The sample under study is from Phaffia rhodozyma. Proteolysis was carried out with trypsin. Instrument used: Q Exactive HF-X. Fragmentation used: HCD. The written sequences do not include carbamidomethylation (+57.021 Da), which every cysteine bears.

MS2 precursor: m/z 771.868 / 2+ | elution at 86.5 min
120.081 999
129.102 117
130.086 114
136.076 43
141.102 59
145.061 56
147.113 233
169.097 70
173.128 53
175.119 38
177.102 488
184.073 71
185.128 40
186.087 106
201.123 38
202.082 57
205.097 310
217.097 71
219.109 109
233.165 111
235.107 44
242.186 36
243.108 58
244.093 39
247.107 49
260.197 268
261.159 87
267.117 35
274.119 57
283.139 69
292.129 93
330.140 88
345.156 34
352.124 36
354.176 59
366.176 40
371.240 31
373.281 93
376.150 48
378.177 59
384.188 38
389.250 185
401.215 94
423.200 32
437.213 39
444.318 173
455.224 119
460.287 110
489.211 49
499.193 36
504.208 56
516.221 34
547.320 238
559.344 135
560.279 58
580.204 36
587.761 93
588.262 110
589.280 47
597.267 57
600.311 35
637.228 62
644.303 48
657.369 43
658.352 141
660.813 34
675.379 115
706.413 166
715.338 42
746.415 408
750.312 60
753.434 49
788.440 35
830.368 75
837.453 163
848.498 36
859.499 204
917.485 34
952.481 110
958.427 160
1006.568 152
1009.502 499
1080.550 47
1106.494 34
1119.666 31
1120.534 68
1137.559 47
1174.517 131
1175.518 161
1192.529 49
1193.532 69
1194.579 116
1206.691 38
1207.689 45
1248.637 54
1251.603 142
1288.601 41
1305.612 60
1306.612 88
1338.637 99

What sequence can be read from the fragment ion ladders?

The precursor sits at m/z 771.868 with charge 2+, so the neutral mass is 1541.721 Da.

Start at 19.018 (water plus a proton) and follow the y series from the C-terminus:
y1 147.113: +128.095 = K
y2 260.197: +113.084 = L/I
y3 373.281: +113.084 = L/I
y4 444.318: +71.037 = A
y5 559.344: +115.026 = D
y6 706.413: +147.069 = F
y7 837.453: +131.040 = M
y8 952.481: +115.028 = D
y9 1009.502: +57.021 = G
y10 1137.559: +128.057 = Q
y11 1194.579: +57.020 = G
y12 1251.603: +57.024 = G
y13 1338.637: +87.034 = S
Intact peptide (MH+) less the final y ion: 204.09 = a gap consistent with F + G

Reading the b ions from the N-terminus, with a proton (1.007) as the start:
b2 205.097: +204.090 = a gap consistent with F + G
b3 292.129: +87.032 = S

These steps get as far as <204.090>SGGQGDMFDALLK, leaving the gaps open. Leu and Ile weigh the same, so both are written L.

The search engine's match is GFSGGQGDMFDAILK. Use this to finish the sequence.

- GF: calculated 204.090, observed 204.090
Whole peptide: calculated 1541.718 Da, measured 1541.721.

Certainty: 99%
Marked peaks: 120.081 imm(F), 129.102 y1-H2O, 130.086 y1-NH3, 145.061 internal-SG, 147.113 y1, 177.102 a2, 184.073 internal-SGG-H2O, 185.128 internal-AI, 186.087 internal-GQ, 202.082 internal-SGG, 205.097 b2, 217.097 internal-FS-H2O, 235.107 internal-FS, 242.186 y2-H2O, 243.108 internal-GGQ, 260.197 y2, 274.119 b3-H2O, 292.129 b3, 330.140 internal-SGGQ, 373.281 y3, 444.318 y4, 516.221 b6-H2O, 559.344 y5, 560.279 y10-H2O++, 589.280 y11-NH3++, 660.813 y13-H2O++, 706.413 y6, 837.453 y7, 952.481 y8, 1009.502 y9, 1120.534 y10-NH3, 1137.559 y10, 1194.579 y11, 1251.603 y12, 1338.637 y13